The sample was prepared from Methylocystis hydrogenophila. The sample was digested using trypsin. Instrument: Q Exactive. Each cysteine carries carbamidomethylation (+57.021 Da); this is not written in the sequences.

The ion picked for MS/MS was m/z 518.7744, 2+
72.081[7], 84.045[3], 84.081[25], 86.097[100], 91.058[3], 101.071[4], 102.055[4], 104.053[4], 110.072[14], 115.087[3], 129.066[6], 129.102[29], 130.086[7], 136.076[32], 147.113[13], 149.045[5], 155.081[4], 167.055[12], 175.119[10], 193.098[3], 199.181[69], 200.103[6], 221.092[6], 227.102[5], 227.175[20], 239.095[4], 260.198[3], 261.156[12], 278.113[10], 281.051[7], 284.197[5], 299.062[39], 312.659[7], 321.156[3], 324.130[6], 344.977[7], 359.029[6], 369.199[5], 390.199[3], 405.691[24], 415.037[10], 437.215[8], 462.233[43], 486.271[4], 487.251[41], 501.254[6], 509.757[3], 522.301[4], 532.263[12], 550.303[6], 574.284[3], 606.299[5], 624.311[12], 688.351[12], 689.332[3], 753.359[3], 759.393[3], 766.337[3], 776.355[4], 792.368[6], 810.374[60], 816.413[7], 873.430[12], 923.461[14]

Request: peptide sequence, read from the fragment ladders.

At charge 2+, a precursor m/z of 518.7744 gives a neutral mass of 1035.534 Da.

With water plus a proton (19.018) as the starting point, the y ladder from the C-terminus reads:
y1 147.113: +128.095 = K
y? 261.156: +114.043 = perhaps N, or G + G
y? 390.199: +129.043 = E
y? 487.251: +97.052 = P
y? 624.311: +137.060 = H
y? 753.359: +129.048 = E
y? 810.374: +57.015 = G
y? 923.461: +113.087 = L/I
From the last y ion to the whole peptide (MH+): 113.08 = L/I

Here is the b series, read from the N-terminus and starting from a proton (1.007):
b2 227.175: +226.168 = perhaps L/I + L/I
b3 284.197: +57.022 = G
b5 550.303: +266.106 = a gap that fits E + H (order open)

Partial sequence: LLGEHPE[114.043 Da]K. Any L could be I.

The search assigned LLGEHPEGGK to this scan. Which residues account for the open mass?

114.043 = GG (calculated 114.043)
Whole peptide: calculated 1035.535 Da, measured 1035.534.

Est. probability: 99%
Peak labels: [(86.097, "imm. L/I"), (199.181, "a2"), (810.374, "y8"), (462.233, "y9^2"), (487.251, "y5"), (129.102, "y1-18"), (84.081, "imm. K-17"), (405.691, "y8^2"), (227.175, "b2"), (110.072, "imm. H"), (923.461, "y9"), (147.113, "y1"), (624.311, "y6"), (261.156, "y3"), (437.215, "int. LGEH"), (312.659, "y6^2"), (130.086, "y1-17"), (324.130, "int. GEH"), (792.368, "y8-18"), (550.303, "b5"), (284.197, "b3"), (606.299, "y6-18"), (227.102, "int. PE"), (522.301, "a5"), (102.055, "imm. E"), (390.199, "y4"), (84.045, "imm. E-18"), (753.359, "y7")]